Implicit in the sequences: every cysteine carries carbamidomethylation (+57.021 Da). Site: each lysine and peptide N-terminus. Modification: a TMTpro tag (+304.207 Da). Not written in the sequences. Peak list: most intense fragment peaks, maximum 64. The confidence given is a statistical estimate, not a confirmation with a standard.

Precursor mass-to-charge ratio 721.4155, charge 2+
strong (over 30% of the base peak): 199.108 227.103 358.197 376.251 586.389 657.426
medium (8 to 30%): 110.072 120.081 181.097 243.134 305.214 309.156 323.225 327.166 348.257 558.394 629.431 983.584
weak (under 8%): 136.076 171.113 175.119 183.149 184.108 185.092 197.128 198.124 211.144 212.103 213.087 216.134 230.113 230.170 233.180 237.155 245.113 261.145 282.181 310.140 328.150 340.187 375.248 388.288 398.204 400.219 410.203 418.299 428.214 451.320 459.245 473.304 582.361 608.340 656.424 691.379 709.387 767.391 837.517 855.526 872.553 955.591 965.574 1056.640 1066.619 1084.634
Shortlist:
  APLAPTQTPEL, high, 99%
Modifications: only the fixed ones
Error: +1.1 ppm
Bonds covered: 8 of 10
Observed mass: 1440.816 Da
Order taken from the database: P5-T6, E10-L11
Ions assigned: 171.113 = internal PT-CO; 181.097 = internal PT-H2O; 183.149 = internal PL-CO; 199.108 = internal PT; 211.144 = internal PL; 212.103 = internal TQ-H2O; 227.103 = internal PE; 230.113 = internal TQ; 243.134 = y2-H2O; 261.145 = y2; 282.181 = internal PLA; 305.214 = intact tag; 309.156 = internal PTQ-H2O; 310.140 = internal TPE-H2O; 327.166 = internal PTQ; 328.150 = internal TPE; 340.187 = y3-H2O; 348.257 = a1; 358.197 = y3; 376.251 = b1; 398.204 = internal APTQ; 428.214 = internal PTQT; 459.245 = y4; 473.304 = b2; 558.394 = a3; 586.389 = b3; 608.340 = internal PLAPTQ; 629.431 = a4; 657.426 = b4; 767.391 = y7-H2O; 837.517 = b6-H2O; 855.526 = b6; 955.591 = a7; 965.574 = b7-H2O; 983.584 = b7; 1056.640 = a8; 1084.634 = b8

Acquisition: Sample source (organism): Python bivittatus. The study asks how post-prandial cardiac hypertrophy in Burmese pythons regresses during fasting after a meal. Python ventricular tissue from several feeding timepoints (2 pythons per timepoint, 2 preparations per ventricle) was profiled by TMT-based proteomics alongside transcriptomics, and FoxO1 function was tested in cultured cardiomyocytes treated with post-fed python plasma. Sample conditions: material: heart ventricle tissue; mixed: pooled feeding timepoints (TMT multiplex). Proteins were digested with trypsin. Data were collected on Q Exactive HF-X. Processing: isotope clusters collapsed and converted to charge 1; other peaks left as measured.